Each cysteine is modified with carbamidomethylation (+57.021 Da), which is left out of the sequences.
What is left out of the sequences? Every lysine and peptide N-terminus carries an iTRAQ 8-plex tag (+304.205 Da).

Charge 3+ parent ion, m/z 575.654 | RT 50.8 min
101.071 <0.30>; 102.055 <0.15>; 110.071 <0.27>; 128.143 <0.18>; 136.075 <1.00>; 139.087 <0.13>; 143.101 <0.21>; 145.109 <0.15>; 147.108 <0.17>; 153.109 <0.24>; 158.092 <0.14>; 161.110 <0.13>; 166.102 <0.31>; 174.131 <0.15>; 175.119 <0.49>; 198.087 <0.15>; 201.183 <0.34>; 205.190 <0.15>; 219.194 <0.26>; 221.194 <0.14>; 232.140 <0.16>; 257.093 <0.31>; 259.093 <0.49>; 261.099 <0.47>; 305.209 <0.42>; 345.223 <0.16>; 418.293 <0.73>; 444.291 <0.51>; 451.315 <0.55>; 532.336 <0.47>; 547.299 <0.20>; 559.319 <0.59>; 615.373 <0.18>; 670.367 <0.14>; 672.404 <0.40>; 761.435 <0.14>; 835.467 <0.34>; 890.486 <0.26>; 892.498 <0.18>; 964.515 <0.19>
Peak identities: 175.119 = y1, 232.140 = y2, 345.223 = y3, 444.291 = y4, 559.319 = y5, 672.404 = y6, 835.467 = y7, 964.515 = y8, 418.293 = b1, 532.336 = b2, 761.435 = b4, 890.486 = b5, 158.092 = y1-NH3, 615.373 = b3-H2O, 101.071 = imm. Q, 102.055 = imm. E, 136.075 = imm. Y, 305.209 = whole tag
Proposed sequence: INTQEYLDVLGR (high)
Modifications: only the fixed ones
Calculated monoisotopic mass: 1723.9412 Da
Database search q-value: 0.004
Residues whose order the peaks leave open: T3-Q4

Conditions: The protein sample was treated with trypsin for digestion. The data come from Q Exactive.